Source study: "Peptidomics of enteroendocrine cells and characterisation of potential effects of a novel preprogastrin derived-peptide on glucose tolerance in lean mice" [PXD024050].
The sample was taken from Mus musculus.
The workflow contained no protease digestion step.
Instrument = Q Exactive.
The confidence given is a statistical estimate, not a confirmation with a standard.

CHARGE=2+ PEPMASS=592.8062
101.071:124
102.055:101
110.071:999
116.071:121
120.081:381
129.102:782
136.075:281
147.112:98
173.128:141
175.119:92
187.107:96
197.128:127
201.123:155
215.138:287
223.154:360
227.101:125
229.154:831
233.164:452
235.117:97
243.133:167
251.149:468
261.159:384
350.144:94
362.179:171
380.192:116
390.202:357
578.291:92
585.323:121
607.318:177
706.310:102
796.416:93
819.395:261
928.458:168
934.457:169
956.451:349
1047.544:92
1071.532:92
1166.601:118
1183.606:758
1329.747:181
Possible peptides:
  HLEINPDHPI	0.99
Modifications: none; Chemical formula: C53H81N15O16; Precursor error: -0.6 ppm; Bonds covered: 6 of 9; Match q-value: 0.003; Source protein: Heat shock protein HSP 90-beta (Hsp90ab1, P11499); Species: Mus musculus; Measured neutral mass: 1183.598 Da; Stretches of unproven order: I4-N5, P6-D7, P9-I10
Interpreted peaks:
ion	m/z
E immonium	102.06
H immonium	110.07
internal LE-CO	215.14
a2	223.15
y2	229.15
internal HP	235.12
internal LE	243.13
b2	251.15
internal PDH	350.14
b3-H2O	362.18
b3	380.19
y5	578.29
b5	607.32
b7	819.40
a8	928.46
y8	934.46
b8	956.45
y9	1047.54